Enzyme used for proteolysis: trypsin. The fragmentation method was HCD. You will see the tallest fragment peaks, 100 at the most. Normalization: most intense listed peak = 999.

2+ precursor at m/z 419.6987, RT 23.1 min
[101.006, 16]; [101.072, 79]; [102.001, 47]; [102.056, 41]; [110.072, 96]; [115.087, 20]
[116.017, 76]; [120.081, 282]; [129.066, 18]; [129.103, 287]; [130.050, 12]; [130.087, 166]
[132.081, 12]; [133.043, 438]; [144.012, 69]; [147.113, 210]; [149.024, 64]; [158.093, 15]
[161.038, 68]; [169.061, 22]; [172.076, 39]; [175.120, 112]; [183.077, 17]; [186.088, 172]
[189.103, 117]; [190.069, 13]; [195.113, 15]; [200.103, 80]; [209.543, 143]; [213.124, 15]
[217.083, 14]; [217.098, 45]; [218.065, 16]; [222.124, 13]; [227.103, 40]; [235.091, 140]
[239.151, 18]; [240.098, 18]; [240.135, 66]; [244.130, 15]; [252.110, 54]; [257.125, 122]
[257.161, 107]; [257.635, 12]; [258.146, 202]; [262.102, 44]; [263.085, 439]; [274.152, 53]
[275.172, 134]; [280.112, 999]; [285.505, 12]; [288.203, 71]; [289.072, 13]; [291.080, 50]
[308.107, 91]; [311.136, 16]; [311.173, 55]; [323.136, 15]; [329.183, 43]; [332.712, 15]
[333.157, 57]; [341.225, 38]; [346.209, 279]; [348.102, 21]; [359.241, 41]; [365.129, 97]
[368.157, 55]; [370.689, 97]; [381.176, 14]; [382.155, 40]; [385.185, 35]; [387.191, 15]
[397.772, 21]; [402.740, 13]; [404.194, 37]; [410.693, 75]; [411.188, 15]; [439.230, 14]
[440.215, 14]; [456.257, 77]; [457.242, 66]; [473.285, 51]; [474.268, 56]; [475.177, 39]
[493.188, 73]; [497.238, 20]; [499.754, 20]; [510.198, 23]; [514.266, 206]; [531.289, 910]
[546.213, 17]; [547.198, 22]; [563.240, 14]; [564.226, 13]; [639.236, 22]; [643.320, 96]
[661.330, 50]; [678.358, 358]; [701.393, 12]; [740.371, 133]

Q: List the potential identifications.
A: C(+57.02)FGQAQK
Reliability: high

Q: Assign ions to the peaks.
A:
mz,ion
147.113,y1 +K
275.172,y2 +Q
346.209,y3 +A
474.268,y4 +Q
531.289,y5 +G
678.358,y6 +F
308.107,b2 +C(+57.02)F
365.129,b3 +G
493.188,b4 +Q
564.226,b5 +A
129.103,y1-H2O
130.087,y1-NH3
257.161,y2-H2O
258.146,y2-NH3
329.183,y3-NH3
456.257,y4-H2O
457.242,y4-NH3
514.266,y5-NH3
257.635,y5-NH3++
661.330,y6-NH3
475.177,b4-H2O
546.213,b5-H2O
547.198,b5-NH3
133.043,a1
280.112,a2
410.693,parent-H2O++
411.188,parent-NH3++
158.093,int(GQ-CO)
186.088,int(GQ)
200.103,int(QA)
257.125,int(GQA)
333.157,int(FGQ)
385.185,int(GQAQ)
404.194,int(FGQA)
101.072,imm(Q)
120.081,imm(F)

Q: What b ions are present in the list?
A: b2, b3, b4 and b5.